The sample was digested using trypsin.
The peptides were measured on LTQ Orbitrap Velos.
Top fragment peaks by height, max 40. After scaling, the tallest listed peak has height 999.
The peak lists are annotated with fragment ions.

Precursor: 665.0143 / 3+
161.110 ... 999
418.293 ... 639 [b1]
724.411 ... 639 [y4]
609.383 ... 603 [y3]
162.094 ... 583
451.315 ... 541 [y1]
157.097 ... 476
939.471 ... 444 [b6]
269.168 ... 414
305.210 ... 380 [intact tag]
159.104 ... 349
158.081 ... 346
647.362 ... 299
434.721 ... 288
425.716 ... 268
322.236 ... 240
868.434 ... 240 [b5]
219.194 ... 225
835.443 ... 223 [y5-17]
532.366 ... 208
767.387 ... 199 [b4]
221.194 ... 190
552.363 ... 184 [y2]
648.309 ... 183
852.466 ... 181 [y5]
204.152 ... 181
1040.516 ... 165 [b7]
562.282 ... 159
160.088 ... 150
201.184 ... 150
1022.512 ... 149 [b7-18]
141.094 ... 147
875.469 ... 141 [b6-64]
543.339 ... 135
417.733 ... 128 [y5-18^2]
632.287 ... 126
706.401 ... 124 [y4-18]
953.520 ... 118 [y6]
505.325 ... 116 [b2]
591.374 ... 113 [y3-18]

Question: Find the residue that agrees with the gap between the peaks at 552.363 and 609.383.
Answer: A residue mass of 57.021, that of glycine (G), matches the observed gap of 57.020.

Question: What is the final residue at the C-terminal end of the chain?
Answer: Lysine (K).

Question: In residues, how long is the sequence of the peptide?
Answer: 13 residues in total.

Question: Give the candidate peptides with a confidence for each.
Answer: (+304.21)-ISM(+15.99)DTATTQDGTK(+304.21)
ID confidence: very high
Competing matches: none found

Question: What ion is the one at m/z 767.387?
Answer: The identity of the m/z 767.387 peak is b4: the first 4 residues (ISMD), charge 1+.

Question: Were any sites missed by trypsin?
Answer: It has none.

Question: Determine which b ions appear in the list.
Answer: b1, b2, b4, b5, b6 and b7.

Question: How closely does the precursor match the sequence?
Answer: The theoretical value, m/z 665.0171, yields a relative error of -4.2 ppm.